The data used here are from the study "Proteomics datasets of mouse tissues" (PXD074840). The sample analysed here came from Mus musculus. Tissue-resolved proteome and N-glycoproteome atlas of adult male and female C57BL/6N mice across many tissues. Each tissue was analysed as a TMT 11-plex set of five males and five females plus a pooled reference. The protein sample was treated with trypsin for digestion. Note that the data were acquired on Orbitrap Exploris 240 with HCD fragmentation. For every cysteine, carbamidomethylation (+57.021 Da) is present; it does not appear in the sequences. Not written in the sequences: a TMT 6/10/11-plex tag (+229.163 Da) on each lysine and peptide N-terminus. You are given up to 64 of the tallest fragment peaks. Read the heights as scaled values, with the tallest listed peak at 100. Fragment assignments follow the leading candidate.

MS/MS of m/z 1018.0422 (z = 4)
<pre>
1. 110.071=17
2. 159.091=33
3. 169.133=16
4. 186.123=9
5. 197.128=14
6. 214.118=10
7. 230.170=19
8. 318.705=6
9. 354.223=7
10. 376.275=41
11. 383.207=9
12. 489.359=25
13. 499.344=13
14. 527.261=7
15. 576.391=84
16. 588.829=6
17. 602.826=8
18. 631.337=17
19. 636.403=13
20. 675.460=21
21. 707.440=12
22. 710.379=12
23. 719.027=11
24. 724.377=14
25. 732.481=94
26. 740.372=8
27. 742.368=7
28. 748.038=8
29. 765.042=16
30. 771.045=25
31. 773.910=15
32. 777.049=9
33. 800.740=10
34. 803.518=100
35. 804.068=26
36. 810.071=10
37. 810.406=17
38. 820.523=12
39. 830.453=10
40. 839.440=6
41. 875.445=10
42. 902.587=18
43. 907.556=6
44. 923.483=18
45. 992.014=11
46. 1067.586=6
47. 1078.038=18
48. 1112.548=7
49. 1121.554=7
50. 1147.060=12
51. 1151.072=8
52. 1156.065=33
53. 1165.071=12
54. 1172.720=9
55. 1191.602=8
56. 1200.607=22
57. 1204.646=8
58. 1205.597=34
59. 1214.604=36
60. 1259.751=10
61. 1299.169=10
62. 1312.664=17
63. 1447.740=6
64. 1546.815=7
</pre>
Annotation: imm. H at 110.07; imm. W at 159.09; internal VP-CO at 169.13; internal VN-CO at 186.12; internal VP at 197.13; internal VN at 214.12; whole tag at 230.17; b(4)^2+ at 318.71; b(5)^2+ at 354.22; y(1) at 376.28; internal PVW at 383.21; y(2) at 489.36; b(3) at 499.34; internal PVWSG at 527.26; y(3) at 576.39; b(9)^2+ at 602.83; b(10)^2+ at 631.34; b(4) at 636.40; y(4) at 675.46; b(5) at 707.44; b(18)^3+ at 719.03; b(11)^2+ at 724.38; y(5) at 732.48; b(19)^3+ at 748.04; b(12)^2+ at 773.91; b(20)^3+ at 777.05; y(6) at 803.52; b(21)^3+ at 810.07; b(21)^3+ isotope at 810.41; b(6) at 820.52; b(13)^2+ at 830.45; b(23)^3+ at 875.45; y(7) at 902.59; b(7) at 907.56; b(15)^2+ at 923.48; b(16)^2+ at 992.01; b(8) at 1067.59; b(18)^2+ at 1078.04; b(19)-H2O^2+ at 1112.55; b(19)^2+ at 1121.55; b(20)-H2O^2+ at 1156.07; b(20)^2+ at 1165.07; y(10) at 1172.72; b(9) at 1204.65; b(21)-H2O^2+ at 1205.60; b(21)^2+ at 1214.60; y(11) at 1259.75; b(23)^2+ at 1312.66; b(11) at 1447.74; b(12) at 1546.82
Putative peptide: LGVHALSCHGWVLGEHGDSSVPVWSGVNVAGVSLK
Estimated confidence: confident, 99%
Close rivals: n/a
Mods: only the fixed ones; Formula: C177[13C]8H288N48[15N]2O51S; Calculated monoisotopic mass: 4068.1409 Da; Error: -0.3 ppm; Backbone bonds with an ion: 27 of 34; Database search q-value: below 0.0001; Neutral mass: 4068.140 Da